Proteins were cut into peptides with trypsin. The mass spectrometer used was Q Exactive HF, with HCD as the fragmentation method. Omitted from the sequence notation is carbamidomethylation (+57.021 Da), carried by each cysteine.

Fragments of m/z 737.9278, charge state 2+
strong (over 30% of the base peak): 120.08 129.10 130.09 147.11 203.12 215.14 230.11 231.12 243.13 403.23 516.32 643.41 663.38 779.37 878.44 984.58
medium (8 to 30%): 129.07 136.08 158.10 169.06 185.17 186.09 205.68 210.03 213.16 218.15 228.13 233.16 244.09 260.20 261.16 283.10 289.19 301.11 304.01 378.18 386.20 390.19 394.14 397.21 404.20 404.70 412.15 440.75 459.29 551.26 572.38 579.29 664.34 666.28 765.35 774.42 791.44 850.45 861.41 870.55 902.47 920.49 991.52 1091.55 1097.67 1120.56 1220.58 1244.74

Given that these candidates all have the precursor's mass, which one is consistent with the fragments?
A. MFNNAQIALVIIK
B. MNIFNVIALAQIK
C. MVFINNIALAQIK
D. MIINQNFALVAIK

Answer: C
Matches (b and y ions) = 2 for A, 5 for B, 11 for C and 2 for D.

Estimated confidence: very strong, 99%
Annotation: y1 = 147.11, y2 = 260.20, y4 = 459.29, y5 = 572.38, y6 = 643.41, y8 = 870.55, y9 = 984.58, y10 = 1097.67, y11 = 1244.74, b2 = 231.12, b3 = 378.18, y1-H2O = 129.10, y1-NH3 = 130.09, a2 = 203.12, Imm-F = 120.08